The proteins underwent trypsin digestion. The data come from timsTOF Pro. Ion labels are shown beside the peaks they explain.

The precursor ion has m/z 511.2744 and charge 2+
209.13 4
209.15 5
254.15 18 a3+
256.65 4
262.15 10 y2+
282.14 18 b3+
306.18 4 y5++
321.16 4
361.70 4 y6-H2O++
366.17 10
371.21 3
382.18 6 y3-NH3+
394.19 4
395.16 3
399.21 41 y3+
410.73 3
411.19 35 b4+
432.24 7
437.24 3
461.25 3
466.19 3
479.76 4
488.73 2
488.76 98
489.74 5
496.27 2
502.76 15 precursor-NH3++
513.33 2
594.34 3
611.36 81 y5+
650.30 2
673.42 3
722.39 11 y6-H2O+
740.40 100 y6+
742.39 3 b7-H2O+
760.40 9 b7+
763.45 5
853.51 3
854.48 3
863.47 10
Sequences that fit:
- [Gln->pyro-Glu]-QVAELVHSR (prob. 98%)
PTMs: cyclisation to pyroglutamate on the N-terminus | Elemental formula: C44H72N14O14 | Intensity explained: 64% | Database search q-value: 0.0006 | Measured neutral mass: 1020.534 Da | Order not fixed by the main ion series: Q1-A3, L5-V6, S8-R9